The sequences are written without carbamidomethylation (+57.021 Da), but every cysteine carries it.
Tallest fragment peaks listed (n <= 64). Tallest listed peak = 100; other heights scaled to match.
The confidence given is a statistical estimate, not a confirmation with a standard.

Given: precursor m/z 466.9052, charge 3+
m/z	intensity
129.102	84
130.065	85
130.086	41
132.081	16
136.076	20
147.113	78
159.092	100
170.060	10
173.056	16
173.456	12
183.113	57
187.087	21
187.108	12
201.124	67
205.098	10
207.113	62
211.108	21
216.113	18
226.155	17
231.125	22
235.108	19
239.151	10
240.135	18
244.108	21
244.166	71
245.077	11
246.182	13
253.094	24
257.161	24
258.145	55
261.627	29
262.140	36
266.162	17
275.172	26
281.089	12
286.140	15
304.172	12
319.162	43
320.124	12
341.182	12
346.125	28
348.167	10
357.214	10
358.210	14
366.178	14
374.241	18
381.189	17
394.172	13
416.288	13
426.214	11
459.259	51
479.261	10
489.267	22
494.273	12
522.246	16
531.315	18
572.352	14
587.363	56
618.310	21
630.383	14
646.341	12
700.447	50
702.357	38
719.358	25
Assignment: KHDIWTEDVQK (secure, 99%)
Elemental formula: C62H95N17O20
Calculated mass: 1397.6939 Da
Error: -0.1 ppm
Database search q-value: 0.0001
Protein match: von Willebrand factor type A domain protein (HMPREF0397_0220, D5RAI5)
Residues: 101-111
Organism: Fusobacterium nucleatum
Neutral mass: 1397.694 Da
Order not fixed by the main ion series: K1-H2
What each peak is:
129.102	84	y1-H2O
130.065	85	?
130.086	41	y1-NH3
132.081	16	?
136.076	20	?
147.113	78	y1
159.092	100	imm. W
170.060	10	?
173.056	16	?
173.456	12	?
183.113	57	?
187.087	21	?
187.108	12	?
201.124	67	?
205.098	10	?
207.113	62	?
211.108	21	?
216.113	18	?
226.155	17	?
231.125	22	?
235.108	19	?
239.151	10	?
240.135	18	?
244.108	21	?
244.166	71	?
245.077	11	?
246.182	13	?
253.094	24	?
257.161	24	y2-H2O
258.145	55	y2-NH3
261.627	29	?
262.140	36	?
266.162	17	b2
275.172	26	y2
281.089	12	?
286.140	15	?
304.172	12	?
319.162	43	?
320.124	12	?
341.182	12	?
346.125	28	int(TED)
348.167	10	?
357.214	10	y3-NH3
358.210	14	?
366.178	14	int(HDI)
374.241	18	y3
381.189	17	b3
394.172	13	?
416.288	13	?
426.214	11	?
459.259	51	?
479.261	10	?
489.267	22	y4
494.273	12	b4
522.246	16	?
531.315	18	?
572.352	14	?
587.363	56	?
618.310	21	y5
630.383	14	?
646.341	12	?
700.447	50	?
702.357	38	?
719.358	25	y6
Probable second peptide in the scan: EVGWTNPK/2 at m/z 465.74, with 244.166 y2 | 286.140 b3 | 358.210 y3 | 459.259 y4 | 702.357 y6

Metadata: The sample material stems from Fusobacterium nucleatum subsp. nucleatum ATCC 23726. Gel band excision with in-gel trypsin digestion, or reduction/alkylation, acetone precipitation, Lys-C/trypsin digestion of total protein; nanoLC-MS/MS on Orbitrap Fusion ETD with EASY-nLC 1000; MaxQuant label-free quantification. Sample details: strain: ATCC 23726; material: cells; genome: NZ_CP028109.1. Digestion enzyme: trypsin. Recorded with HCD fragmentation (instrument: Orbitrap Fusion).